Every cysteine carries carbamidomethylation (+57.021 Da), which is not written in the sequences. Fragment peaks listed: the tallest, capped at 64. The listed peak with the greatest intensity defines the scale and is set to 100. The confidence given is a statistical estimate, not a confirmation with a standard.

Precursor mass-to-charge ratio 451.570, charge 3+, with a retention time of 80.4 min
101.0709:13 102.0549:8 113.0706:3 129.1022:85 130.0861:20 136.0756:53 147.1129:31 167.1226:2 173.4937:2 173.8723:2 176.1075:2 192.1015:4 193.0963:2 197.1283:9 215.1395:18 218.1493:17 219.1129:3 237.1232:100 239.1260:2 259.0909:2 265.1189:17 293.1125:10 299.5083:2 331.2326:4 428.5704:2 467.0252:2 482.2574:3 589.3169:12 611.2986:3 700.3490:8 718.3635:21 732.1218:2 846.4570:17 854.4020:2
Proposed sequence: TYEIKEEELAK
Posterior probability: 0.99
Elemental formula: C60H97N13O22 | Share of listed intensity explained: 84% | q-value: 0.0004 | From protein: Peptidyl-prolyl cis-trans isomerase (ppiA, O25982) | Protein positions: 7-17 | Taxon: Helicobacter pylori
Peak identities: [(147.1129, "y1"), (218.1493, "y2"), (331.2326, "y3"), (589.3169, "y5"), (718.3635, "y6"), (846.4570, "y7"), (265.1189, "b2"), (129.1022, "y1-H2O"), (130.0861, "y1-NH3"), (700.3490, "y6-H2O"), (237.1232, "a2"), (259.0909, "internal-EE"), (293.1125, "internal-YE"), (102.0549, "imm(E)"), (136.0756, "imm(Y)")]

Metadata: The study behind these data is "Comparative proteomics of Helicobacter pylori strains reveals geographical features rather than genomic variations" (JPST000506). The sample: organism: Helicobacter pylori. Proteolysis: trypsin.